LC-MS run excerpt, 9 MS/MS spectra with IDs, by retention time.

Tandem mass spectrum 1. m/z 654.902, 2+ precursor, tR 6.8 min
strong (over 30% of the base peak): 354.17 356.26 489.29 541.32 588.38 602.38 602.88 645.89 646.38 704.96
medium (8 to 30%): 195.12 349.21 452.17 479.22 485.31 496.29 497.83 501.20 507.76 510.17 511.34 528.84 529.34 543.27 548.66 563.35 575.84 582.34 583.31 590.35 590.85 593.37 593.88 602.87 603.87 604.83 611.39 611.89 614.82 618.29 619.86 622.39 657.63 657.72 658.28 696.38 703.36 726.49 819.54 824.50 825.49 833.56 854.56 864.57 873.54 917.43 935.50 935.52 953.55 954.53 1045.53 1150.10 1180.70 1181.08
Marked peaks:
y3: 354.17
y5: 583.31
y6: 696.38
y7: 824.50
y9^2+: 541.32
y10: 1180.70
y10^2+: 590.85
b3: 356.26
b4: 485.31
b6: 726.49
b9^2+: 528.84
b10^2+: 602.38
y8-H2O: 935.52
y10-NH3^2+: 582.34
b10-H2O^2+: 593.37
parent-H2O^2+: 645.89
parent-NH3^2+: 646.38
b10^2+ isotope: 602.88
Likeliest peptide: KVKEKLKTTFS
Conf.: confident, 99%

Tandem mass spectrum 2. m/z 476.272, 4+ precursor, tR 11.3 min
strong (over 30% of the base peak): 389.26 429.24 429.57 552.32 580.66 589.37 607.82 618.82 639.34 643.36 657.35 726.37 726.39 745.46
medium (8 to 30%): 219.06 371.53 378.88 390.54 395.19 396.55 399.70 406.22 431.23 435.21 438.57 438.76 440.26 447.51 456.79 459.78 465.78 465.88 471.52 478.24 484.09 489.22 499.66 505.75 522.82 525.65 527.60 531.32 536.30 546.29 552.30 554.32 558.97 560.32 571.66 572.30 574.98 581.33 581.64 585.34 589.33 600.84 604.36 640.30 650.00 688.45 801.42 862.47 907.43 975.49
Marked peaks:
y3: 389.26
y5: 589.37
y7: 745.46
b10^2+: 607.82
b11^2+: 657.35
b11^3+: 438.57
Likeliest peptide: AHNRHYKHLGVLSTLR
Conf.: fairly confident, 90%

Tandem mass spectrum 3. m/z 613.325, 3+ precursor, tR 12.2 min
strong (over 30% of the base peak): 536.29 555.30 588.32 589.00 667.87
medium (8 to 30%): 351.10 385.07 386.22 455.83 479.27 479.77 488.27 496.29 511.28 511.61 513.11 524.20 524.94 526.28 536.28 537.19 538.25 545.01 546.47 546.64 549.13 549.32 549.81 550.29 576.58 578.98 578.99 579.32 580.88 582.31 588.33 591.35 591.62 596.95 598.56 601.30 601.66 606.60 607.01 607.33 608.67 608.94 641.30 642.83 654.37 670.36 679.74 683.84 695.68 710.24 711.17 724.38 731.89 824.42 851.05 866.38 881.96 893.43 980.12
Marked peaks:
y8: 641.30
b4: 386.22
b11^2+: 549.81
b13^2+: 667.87
b15^2+: 731.89
b19^2+: 881.96
y12-H2O^2+: 511.28
parent-H2O^3+: 607.33
Likeliest peptide: SARARAGESVLVHGASGGVG
Conf.: fairly confident, 90%

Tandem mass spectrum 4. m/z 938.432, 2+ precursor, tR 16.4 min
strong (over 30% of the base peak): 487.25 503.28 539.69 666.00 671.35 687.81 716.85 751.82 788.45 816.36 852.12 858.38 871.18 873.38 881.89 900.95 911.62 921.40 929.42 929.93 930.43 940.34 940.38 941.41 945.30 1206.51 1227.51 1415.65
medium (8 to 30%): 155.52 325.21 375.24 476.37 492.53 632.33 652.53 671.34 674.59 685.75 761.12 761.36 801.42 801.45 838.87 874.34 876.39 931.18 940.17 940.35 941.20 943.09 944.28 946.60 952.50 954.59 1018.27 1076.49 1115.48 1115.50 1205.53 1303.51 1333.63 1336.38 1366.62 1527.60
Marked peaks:
y4: 503.28
y5: 632.33
y6: 761.36
y7: 876.39
y9: 1076.49
y10: 1205.53
y11: 1333.63
y12^2+: 716.85
y14^2+: 838.87
b7: 671.34
b11: 1115.48
b14^2+: 751.82
y7-H2O: 858.38
y12-NH3: 1415.65
b12-NH3: 1227.51
parent-H2O^2+: 929.42
parent-NH3^2+: 929.93
Likeliest peptide: AGAEDVKEAEDEEEKNL
Conf.: confident, 99%

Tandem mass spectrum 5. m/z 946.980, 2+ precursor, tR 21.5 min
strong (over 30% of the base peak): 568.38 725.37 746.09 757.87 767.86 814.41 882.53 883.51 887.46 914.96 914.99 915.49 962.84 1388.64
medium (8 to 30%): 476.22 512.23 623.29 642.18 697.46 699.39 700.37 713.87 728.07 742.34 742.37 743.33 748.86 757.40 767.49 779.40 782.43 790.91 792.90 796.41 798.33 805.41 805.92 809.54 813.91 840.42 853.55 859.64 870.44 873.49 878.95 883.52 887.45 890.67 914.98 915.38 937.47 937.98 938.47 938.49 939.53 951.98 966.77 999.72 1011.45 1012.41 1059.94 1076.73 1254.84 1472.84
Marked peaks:
y6: 742.34
y9: 1011.45
b7: 767.49
b8: 882.53
b9: 939.53
b13^2+: 713.87
b15^2+: 813.91
b16^2+: 887.46
b14-NH3^2+: 748.86
b15-NH3^2+: 805.41
b16-NH3^2+: 878.95
parent-CH4SO^2+: 914.98
parent-H2O^2+: 937.98
parent-NH3^2+: 938.47
b15-NH3^2+ isotope: 805.92
Likeliest peptide: ALVKRQADGPDM(+15.99)QSLFT
Conf.: fairly confident, 90%

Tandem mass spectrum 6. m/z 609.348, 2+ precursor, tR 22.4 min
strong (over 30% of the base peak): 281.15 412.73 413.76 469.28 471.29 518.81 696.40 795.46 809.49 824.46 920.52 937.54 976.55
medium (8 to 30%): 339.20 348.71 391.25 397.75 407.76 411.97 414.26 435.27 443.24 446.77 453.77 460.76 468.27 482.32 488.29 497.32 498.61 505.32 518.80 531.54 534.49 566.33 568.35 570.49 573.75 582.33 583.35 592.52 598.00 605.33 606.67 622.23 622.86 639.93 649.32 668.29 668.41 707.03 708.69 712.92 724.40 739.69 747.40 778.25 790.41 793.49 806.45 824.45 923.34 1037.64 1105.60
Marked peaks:
y2: 281.15
y6: 747.40
y8: 976.55
b4: 471.29
b5: 568.35
b6: 696.40
b6^2+: 348.71
b7: 809.49
b8: 937.54
b8^2+: 469.28
b9^2+: 518.81
b8-NH3: 920.52
b8-NH3^2+: 460.76
a6: 668.41
internal-PQI: 339.20
internal-PQIQV: 566.33
Likeliest peptide: IQKTPQIQVY
Conf.: confident, 99%

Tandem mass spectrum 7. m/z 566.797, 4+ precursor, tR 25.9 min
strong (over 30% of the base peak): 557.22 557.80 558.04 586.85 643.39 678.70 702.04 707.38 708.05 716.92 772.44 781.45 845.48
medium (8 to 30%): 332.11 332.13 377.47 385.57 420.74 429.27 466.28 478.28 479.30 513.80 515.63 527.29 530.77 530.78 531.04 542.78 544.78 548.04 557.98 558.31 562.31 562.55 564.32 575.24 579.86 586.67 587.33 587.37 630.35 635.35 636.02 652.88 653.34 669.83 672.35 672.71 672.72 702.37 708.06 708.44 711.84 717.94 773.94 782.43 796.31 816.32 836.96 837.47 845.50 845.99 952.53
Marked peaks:
y9^2+: 586.85
y10^2+: 643.39
y11^2+: 716.92
y11^3+: 478.28
y12^2+: 781.45
y13^2+: 845.48
y15^2+: 952.53
y15^3+: 635.35
y17^3+: 707.38
y17^4+: 530.78
b6: 575.24
y4-NH3: 466.28
y12-H2O^2+: 772.44
y13-NH3^2+: 836.96
b6-H2O: 557.22
parent-NH3^4+: 562.55
internal-SED: 332.11
y17^4+ isotope: 531.04
Likeliest peptide: GSSEDVQEFLEIYRKHKAK
Conf.: fairly confident, 90%

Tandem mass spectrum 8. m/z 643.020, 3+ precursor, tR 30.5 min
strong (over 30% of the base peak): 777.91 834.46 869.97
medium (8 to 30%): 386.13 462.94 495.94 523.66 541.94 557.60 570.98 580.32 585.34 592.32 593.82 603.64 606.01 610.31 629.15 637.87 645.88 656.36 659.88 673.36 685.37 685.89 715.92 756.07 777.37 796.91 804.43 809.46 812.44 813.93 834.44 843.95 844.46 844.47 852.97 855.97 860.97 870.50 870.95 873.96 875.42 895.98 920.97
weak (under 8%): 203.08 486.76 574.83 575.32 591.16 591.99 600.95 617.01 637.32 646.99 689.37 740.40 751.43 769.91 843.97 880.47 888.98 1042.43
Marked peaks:
b6: 656.36
b11^2+: 592.32
b13^2+: 685.37
b16^2+: 777.91
b17^2+: 834.46
b18^2+: 869.97
b18-H2O^2+: 860.97
Likeliest peptide: KALDLDPSKTNVSGGAIALG
Conf.: fairly confident, 90%

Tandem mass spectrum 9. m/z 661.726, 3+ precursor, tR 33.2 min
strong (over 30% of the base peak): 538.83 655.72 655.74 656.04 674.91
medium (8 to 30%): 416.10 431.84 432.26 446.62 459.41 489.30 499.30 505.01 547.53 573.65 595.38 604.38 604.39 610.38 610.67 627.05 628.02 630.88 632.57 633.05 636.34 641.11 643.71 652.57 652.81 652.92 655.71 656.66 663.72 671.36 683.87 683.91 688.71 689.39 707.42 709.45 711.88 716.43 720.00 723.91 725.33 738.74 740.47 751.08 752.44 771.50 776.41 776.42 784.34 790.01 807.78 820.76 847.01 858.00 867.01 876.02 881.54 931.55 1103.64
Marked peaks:
y7: 689.39
y8: 776.41
y11: 1103.64
b4: 499.30
b7: 752.44
b11^2+: 604.38
b16^2+: 847.01
y7-H2O: 671.36
b6-NH3: 636.34
b8-NH3^2+: 432.26
b10-H2O^2+: 538.83
b11-H2O^2+: 595.38
b13-NH3^2+: 674.91
b17-NH3^2+: 867.01
parent-H2O^3+: 655.72
parent-NH3^3+: 656.04
Likeliest peptide: QTLRPGVKLTLSALVDGKS
Conf.: fairly confident, 90%

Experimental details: Taxonomy: Mus musculus. Measurement was carried out with no protease digestion. Source instrument: timsTOF HT.